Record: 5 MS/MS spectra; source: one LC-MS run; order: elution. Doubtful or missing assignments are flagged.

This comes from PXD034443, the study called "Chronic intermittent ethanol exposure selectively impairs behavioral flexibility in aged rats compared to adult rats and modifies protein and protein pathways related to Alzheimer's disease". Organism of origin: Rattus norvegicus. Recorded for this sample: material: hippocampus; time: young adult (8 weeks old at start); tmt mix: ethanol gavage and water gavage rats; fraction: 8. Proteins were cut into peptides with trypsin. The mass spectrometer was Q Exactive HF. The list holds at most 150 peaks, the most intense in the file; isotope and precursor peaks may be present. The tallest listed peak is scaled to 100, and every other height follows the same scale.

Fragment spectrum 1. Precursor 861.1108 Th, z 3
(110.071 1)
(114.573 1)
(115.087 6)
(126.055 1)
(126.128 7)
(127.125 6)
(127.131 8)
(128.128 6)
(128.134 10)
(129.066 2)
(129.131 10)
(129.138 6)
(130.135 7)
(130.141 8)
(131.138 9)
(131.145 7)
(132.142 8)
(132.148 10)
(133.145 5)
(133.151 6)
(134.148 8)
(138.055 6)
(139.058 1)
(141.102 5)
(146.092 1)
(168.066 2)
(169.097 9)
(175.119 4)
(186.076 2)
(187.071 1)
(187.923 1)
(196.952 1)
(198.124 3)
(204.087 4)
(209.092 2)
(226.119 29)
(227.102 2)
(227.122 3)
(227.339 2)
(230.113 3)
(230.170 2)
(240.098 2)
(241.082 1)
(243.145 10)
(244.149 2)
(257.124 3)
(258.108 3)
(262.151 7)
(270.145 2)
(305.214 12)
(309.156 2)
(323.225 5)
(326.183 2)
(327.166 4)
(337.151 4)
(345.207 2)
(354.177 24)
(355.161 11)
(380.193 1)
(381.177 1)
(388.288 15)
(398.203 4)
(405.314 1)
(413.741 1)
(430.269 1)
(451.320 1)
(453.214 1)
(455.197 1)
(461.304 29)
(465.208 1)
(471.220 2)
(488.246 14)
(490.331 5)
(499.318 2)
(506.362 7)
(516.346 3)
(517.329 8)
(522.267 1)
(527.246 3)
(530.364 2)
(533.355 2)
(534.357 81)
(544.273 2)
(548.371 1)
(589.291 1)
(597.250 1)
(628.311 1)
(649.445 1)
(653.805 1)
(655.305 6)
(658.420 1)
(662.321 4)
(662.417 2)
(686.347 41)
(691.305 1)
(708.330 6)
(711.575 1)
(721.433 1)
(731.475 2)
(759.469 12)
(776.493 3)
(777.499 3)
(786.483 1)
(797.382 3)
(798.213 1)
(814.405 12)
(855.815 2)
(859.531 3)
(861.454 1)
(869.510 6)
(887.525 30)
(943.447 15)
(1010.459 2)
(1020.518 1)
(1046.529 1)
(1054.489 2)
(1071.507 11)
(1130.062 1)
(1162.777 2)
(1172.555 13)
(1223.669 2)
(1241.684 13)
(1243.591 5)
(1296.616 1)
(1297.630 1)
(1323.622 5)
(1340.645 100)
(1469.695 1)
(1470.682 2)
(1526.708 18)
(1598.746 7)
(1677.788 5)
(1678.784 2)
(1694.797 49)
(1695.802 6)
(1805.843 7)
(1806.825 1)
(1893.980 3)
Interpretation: TK(tmtpro)PQQPAGEPATQEQPTPESR
Estimated confidence: almost certain
Modifications: a TMTpro tag on K2
Intensity explained: 81%
Backbone bonds with an ion: 16 of 20
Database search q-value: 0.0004
Protein match: Rabphilin-3A (Rph3a, P47709)
Position in protein: 172-192
Measured neutral mass: 2580.311 Da
Fragment matches: 126.128 is tag reporter | 127.125 is tag reporter | 127.131 is tag reporter | 128.128 is tag reporter | 128.134 is tag reporter | 129.066 is internal AG | 129.131 is tag reporter | 129.138 is tag reporter | 130.135 is tag reporter | 130.141 is tag reporter | 131.138 is tag reporter | 131.145 is tag reporter | 132.142 is tag reporter | 132.148 is tag reporter | 133.145 is tag reporter | 133.151 is tag reporter | 134.148 is tag reporter | 141.102 is internal PA-CO | 169.097 is internal PA | 175.119 is y1 | 187.071 is internal GE | 198.124 is internal PQ-CO | 209.092 is internal EP-H2O | 226.119 is internal PQ | 227.102 is internal EP | 227.122 is internal PQ iso1 | 230.113 is internal TQ | 240.098 is internal QE-H2O | 257.124 is internal QQ | 258.108 is internal QE | 262.151 is y2 | 270.145 is internal PAT | 305.214 is intact tag | 309.156 is internal QPT-H2O | 327.166 is internal QPT | 337.151 is internal EQP-H2O | 354.177 is internal PQQ | 355.161 is internal EQP | 398.203 is internal PATQ | 471.220 is y4-NH3 | 488.246 is y4 | 506.362 is a2 | 516.346 is b2-H2O | 517.329 is b2-NH3 | 522.267 is internal PQQPA | 527.246 is y9-H2O++ | 530.364 is internal K(tmtpro)P | 534.357 is b2 | 589.291 is y5 | 655.305 is internal PATQEQ | 658.420 is internal K(tmtpro)PQ | 686.347 is y6 | 731.475 is a4 | 759.469 is b4 | 786.483 is internal K(tmtpro)PQQ | 797.382 is y7-NH3 | 814.405 is y7 | 859.531 is a5 | 869.510 is b5-H2O | 887.525 is b5 | 943.447 is y8 | 1054.489 is y9-NH3 | 1071.507 is y9 | 1172.555 is y10 | 1223.669 is b9-H2O | 1241.684 is b9 | 1243.591 is y11 | 1323.622 is y12-NH3 | 1340.645 is y12 | 1469.695 is y13 | 1526.708 is y14 | 1694.797 is y16 | 1695.802 is y16 iso1 | 1805.843 is y17-NH3

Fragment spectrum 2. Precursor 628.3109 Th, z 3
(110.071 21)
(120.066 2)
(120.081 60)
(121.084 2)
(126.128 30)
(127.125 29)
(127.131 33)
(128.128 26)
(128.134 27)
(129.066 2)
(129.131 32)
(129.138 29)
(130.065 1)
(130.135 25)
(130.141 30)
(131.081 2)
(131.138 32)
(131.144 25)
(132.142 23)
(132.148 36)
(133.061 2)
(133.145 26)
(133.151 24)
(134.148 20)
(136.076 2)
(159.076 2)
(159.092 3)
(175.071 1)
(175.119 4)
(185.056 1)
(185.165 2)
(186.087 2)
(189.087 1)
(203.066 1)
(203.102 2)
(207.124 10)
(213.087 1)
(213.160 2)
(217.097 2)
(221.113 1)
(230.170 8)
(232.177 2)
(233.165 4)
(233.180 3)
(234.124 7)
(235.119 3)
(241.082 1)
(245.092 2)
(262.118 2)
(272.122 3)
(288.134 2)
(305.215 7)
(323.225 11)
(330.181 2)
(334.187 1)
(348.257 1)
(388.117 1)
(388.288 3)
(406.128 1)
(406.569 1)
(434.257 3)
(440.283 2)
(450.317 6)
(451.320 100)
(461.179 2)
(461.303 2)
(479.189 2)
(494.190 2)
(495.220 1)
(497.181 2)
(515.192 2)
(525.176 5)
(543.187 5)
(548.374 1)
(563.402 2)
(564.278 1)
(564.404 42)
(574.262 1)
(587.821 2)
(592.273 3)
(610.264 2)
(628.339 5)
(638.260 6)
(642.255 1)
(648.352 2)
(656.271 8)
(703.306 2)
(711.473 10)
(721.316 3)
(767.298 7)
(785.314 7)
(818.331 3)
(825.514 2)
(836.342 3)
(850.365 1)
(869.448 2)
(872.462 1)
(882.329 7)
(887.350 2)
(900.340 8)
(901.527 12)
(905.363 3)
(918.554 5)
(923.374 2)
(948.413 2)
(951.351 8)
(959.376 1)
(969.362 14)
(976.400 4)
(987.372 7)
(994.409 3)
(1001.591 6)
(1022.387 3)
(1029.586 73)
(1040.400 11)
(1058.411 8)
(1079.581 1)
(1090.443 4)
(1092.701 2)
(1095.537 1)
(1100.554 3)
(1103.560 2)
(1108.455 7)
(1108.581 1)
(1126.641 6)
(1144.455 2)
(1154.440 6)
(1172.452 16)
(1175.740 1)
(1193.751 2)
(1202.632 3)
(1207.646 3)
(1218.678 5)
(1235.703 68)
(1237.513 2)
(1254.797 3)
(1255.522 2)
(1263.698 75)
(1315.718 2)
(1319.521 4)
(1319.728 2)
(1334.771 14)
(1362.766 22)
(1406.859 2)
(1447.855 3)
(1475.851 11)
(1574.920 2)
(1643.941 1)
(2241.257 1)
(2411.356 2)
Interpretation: EEM(ox)HLEDSANFIK(tmtpro)
Estimated confidence: highly likely
Alternatives: EEMH(ox)LEDSANFIK(tmtpro) (less likely)
Modifications: oxidation on M3 and a TMTpro tag on K13
Intensity explained: 64%
Backbone bonds with an ion: 10 of 12
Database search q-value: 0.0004
Measured neutral mass: 1881.911 Da
Fragment matches for the leading candidate: 110.071 is imm(H) | 120.081 is imm(F) | 121.084 is imm(F) iso1 | 126.128 is tag reporter | 127.125 is tag reporter | 127.131 is tag reporter | 128.128 is tag reporter | 128.134 is tag reporter | 129.131 is tag reporter | 129.138 is tag reporter | 130.135 is tag reporter | 130.141 is tag reporter | 131.081 is internal SA-CO | 131.138 is tag reporter | 131.144 is tag reporter | 132.142 is tag reporter | 132.148 is tag reporter | 133.145 is tag reporter | 133.151 is tag reporter | 134.148 is tag reporter | 159.076 is internal SA | 175.071 is internal DS-CO | 185.056 is internal DS-H2O | 186.087 is internal AN | 203.066 is internal DS | 234.124 is internal NF-CO | 241.082 is b2-H2O | 262.118 is internal NF | 305.215 is intact tag | 388.117 is b3-H2O | 406.128 is b3 | 451.320 is y1 | 479.189 is b4-CH4SO | 494.190 is b8++ | 495.220 is internal HLED | 515.192 is a4 | 525.176 is b4-H2O | 543.187 is b4 | 564.404 is y2 | 592.273 is b5-CH4SO | 638.260 is b5-H2O | 656.271 is b5 | 711.473 is y3 | 721.316 is b6-CH4SO | 767.298 is b6-H2O | 785.314 is b6 | 825.514 is y4 | 836.342 is b7-CH4SO | 882.329 is b7-H2O | 900.340 is b7 | 923.374 is b8-CH4SO | 959.376 is a8 | 969.362 is b8-H2O | 987.372 is b8 | 994.409 is b9-CH4SO | 1040.400 is b9-H2O | 1058.411 is b9 | 1108.455 is b10-CH4SO | 1144.455 is a10 | 1154.440 is b10-H2O | 1172.452 is b10 | 1255.522 is b11-CH4SO | 1319.521 is b11

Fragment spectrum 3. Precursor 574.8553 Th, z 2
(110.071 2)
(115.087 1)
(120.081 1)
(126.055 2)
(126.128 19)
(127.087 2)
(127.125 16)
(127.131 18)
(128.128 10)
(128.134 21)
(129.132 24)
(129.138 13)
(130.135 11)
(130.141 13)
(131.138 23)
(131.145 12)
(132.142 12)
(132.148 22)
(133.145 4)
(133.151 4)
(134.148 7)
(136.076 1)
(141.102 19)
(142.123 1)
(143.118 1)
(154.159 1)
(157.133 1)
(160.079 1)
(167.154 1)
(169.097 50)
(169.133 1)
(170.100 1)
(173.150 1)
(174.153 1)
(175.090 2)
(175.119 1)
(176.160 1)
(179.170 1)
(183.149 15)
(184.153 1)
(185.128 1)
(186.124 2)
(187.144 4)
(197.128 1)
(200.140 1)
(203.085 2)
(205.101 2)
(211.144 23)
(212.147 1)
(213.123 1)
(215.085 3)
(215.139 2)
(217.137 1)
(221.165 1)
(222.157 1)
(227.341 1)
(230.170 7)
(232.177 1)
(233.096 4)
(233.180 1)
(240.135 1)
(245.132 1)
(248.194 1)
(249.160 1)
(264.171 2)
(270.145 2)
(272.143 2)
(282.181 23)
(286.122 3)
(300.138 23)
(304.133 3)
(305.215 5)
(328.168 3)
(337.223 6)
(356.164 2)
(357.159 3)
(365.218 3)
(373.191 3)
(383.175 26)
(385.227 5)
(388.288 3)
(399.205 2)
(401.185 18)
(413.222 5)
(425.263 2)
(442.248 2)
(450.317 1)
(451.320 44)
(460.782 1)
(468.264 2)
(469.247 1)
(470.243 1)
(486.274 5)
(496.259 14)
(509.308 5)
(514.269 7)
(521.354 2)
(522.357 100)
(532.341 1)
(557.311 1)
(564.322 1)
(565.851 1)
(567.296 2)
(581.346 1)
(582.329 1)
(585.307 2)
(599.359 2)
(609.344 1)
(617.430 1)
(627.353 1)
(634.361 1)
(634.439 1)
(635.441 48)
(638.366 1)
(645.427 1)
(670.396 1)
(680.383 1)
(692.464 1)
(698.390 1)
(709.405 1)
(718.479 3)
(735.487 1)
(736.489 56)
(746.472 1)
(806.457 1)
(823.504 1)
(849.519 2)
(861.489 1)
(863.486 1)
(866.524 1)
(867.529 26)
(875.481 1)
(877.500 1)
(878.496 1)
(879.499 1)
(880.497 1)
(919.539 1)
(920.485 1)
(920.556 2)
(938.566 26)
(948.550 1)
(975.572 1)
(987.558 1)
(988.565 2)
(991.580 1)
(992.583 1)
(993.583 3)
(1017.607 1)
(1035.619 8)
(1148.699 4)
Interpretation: IPAMTIAK(tmtpro)
Estimated confidence: almost certain
Modifications: a TMTpro tag on K8
Intensity explained: 87%
Backbone bonds with an ion: 7 of 7
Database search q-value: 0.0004
Measured neutral mass: 1147.696 Da
Fragment matches: 126.128 is tag reporter | 127.125 is tag reporter | 127.131 is tag reporter | 128.128 is tag reporter | 128.134 is tag reporter | 129.132 is tag reporter | 129.138 is tag reporter | 130.135 is tag reporter | 130.141 is tag reporter | 131.138 is tag reporter | 131.145 is tag reporter | 132.142 is tag reporter | 132.148 is tag reporter | 133.145 is tag reporter | 133.151 is tag reporter | 134.148 is tag reporter | 141.102 is internal PA-CO | 157.133 is internal IA-CO | 169.097 is internal PA | 170.100 is internal PA iso1 | 175.090 is internal AM-CO | 183.149 is a2 | 184.153 is a2 iso1 | 185.128 is internal IA | 187.144 is internal TI-CO | 197.128 is internal TI-H2O | 203.085 is internal AM | 205.101 is internal MT-CO | 211.144 is b2 | 212.147 is b2 iso1 | 215.085 is internal MT-H2O | 215.139 is internal TI | 233.096 is internal MT | 264.171 is b3-H2O | 282.181 is b3 | 286.122 is internal AMT-H2O | 300.138 is internal PAM | 304.133 is internal AMT | 305.215 is intact tag | 385.227 is a4 | 401.185 is internal PAMT | 413.222 is b4 | 425.263 is y5-H2O++ | 451.320 is y1 | 460.782 is y6-H2O++ | 486.274 is a5 | 496.259 is b5-H2O | 509.308 is y7-H2O++ | 514.269 is b5 | 522.357 is y2 | 565.851 is parent-H2O++ | 585.307 is internal PAMTIA | 599.359 is a6 | 609.344 is b6-H2O | 617.430 is y3-H2O | 627.353 is b6 | 635.441 is y3 | 670.396 is a7 | 680.383 is b7-H2O | 698.390 is b7 | 718.479 is y4-H2O | 736.489 is y4 | 849.519 is y5-H2O | 867.529 is y5 | 920.556 is y6-H2O | 938.566 is y6 | 1017.607 is y7-H2O | 1035.619 is y7 | 1148.699 is parent

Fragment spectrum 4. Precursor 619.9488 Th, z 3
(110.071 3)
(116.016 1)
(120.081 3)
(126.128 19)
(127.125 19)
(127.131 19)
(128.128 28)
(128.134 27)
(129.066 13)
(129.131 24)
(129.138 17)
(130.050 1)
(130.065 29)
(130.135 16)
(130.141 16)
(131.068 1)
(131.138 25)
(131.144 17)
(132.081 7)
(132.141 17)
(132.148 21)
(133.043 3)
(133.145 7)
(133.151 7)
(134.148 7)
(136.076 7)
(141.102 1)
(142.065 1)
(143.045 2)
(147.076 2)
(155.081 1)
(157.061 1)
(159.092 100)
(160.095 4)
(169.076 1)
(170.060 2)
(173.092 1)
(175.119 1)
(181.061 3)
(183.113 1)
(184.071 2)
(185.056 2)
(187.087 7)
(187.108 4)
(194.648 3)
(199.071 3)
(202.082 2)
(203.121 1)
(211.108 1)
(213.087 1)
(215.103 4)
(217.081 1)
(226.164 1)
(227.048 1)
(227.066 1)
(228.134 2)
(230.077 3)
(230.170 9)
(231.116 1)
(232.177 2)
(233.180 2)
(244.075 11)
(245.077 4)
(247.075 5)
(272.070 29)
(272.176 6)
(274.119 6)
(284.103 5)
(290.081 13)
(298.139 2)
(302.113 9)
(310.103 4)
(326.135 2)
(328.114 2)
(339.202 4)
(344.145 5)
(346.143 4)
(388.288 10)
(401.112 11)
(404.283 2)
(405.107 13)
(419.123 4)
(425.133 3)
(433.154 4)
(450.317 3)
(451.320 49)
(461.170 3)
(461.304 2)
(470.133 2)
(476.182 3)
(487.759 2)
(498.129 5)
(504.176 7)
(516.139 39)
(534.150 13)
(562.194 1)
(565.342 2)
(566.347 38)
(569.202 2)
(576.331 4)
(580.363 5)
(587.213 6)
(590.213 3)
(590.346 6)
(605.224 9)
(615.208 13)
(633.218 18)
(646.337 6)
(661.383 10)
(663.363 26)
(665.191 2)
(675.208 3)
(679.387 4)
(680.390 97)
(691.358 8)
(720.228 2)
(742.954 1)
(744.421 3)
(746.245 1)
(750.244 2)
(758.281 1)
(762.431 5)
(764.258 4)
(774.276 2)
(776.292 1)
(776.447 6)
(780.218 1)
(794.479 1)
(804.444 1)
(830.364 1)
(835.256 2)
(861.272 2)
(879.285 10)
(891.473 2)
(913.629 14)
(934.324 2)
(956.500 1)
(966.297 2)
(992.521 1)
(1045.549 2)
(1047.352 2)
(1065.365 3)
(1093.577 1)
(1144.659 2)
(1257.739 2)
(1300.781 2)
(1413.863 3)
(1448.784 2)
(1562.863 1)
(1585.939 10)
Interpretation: EC(cam)EDVMDWINDK(tmtpro)
Estimated confidence: almost certain
Modifications: carbamidomethylation on C2 and a TMTpro tag on K12
Intensity explained: 73%
Backbone bonds with an ion: 10 of 11
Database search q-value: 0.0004
Measured neutral mass: 1856.825 Da
Fragment matches: 126.128 is tag reporter | 127.125 is tag reporter | 127.131 is tag reporter | 128.128 is tag reporter | 128.134 is tag reporter | 129.131 is tag reporter | 129.138 is tag reporter | 130.135 is tag reporter | 130.141 is tag reporter | 131.138 is tag reporter | 131.144 is tag reporter | 132.141 is tag reporter | 132.148 is tag reporter | 133.043 is imm(C(cam)) | 133.145 is tag reporter | 133.151 is tag reporter | 134.148 is tag reporter | 159.092 is imm(W) | 160.095 is imm(W) iso1 | 187.108 is internal DV-CO | 202.082 is internal ND-CO | 203.121 is internal VM-CO | 215.103 is internal DV | 217.081 is internal ED-CO | 226.164 is y1++ | 227.066 is internal ED-H2O | 228.134 is internal IN | 230.077 is internal ND | 231.116 is internal VM | 245.077 is internal ED | 247.075 is internal MD | 272.070 is b2-H2O | 274.119 is internal DW-CO | 290.081 is b2 | 302.113 is internal DW | 326.135 is internal EDV-H2O | 344.145 is internal EDV | 346.143 is internal DVM | 401.112 is b3-H2O | 405.107 is internal C(cam)ED | 419.123 is b3 | 433.154 is internal MDW | 451.320 is y1 | 461.170 is internal DVMD | 504.176 is internal C(cam)EDV | 516.139 is b4-H2O | 534.150 is b4 | 566.347 is y2 | 605.224 is a5 | 615.208 is b5-H2O | 633.218 is b5 | 663.363 is y3-NH3 | 680.390 is y3 | 746.245 is b6-H2O | 764.258 is b6 | 776.447 is y4-NH3 | 861.272 is b7-H2O | 879.285 is b7 | 1047.352 is b8-H2O | 1065.365 is b8

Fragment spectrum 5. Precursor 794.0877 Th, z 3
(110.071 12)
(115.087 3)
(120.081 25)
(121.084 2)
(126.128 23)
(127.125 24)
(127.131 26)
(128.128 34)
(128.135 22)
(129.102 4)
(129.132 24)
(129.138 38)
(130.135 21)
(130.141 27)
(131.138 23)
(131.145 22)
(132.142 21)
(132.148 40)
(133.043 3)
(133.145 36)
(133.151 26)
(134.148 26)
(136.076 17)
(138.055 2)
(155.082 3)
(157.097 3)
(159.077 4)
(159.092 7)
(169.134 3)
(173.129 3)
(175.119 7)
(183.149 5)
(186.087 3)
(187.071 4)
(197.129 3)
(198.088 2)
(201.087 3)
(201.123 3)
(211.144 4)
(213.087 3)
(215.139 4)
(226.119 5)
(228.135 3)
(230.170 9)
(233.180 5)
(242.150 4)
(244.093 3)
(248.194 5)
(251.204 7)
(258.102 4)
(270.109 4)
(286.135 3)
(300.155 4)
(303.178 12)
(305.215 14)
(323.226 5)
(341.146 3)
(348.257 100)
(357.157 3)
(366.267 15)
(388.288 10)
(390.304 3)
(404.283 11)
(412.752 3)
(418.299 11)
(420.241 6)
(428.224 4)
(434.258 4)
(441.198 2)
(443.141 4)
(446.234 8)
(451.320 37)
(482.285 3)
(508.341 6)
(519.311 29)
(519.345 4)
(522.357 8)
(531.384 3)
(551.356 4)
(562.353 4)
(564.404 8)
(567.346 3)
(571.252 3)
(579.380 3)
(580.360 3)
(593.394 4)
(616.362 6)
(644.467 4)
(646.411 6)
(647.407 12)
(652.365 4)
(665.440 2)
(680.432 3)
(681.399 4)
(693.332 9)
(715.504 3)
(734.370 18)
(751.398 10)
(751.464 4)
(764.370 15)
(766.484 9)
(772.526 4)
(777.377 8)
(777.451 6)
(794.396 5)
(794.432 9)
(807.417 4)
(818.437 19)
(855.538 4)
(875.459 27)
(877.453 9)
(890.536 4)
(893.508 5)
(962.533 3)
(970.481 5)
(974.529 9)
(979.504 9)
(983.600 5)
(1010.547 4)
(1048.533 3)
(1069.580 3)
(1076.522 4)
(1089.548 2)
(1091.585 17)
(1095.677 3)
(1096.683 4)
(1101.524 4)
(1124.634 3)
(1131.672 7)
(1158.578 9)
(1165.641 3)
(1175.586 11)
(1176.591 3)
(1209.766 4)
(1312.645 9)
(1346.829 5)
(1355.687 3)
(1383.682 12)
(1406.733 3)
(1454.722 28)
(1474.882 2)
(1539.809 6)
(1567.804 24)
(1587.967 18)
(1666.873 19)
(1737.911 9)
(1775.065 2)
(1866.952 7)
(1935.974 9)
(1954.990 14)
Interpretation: (tmtpro)-DVPW(ox)GVDSLITLAFQDQR
Estimated confidence: more likely than not
Measured neutral mass: 2379.241 Da
Fragment matches: 120.081 is imm(F) | 121.084 is imm(F) iso1 | 126.128 is tag reporter | 127.125 is tag reporter | 127.131 is tag reporter | 128.128 is tag reporter | 128.135 is tag reporter | 129.132 is tag reporter | 129.138 is tag reporter | 130.135 is tag reporter | 130.141 is tag reporter | 131.138 is tag reporter | 131.145 is tag reporter | 132.142 is tag reporter | 132.148 is tag reporter | 133.145 is tag reporter | 133.151 is tag reporter | 134.148 is tag reporter | 159.092 is imm(W) | 175.119 is y1 | 303.178 is y2 | 305.215 is intact tag | 357.157 is internal PW(ox)G | 420.241 is b1 | 519.311 is b2 | 571.252 is internal PW(ox)GVD | 616.362 is b3 | 693.332 is y5 | 764.370 is y6 | 818.437 is b4 | 875.459 is b5 | 877.453 is y7 | 974.529 is b6 | 1089.548 is b7 | 1091.585 is y9 | 1158.578 is b8-H2O | 1406.733 is y12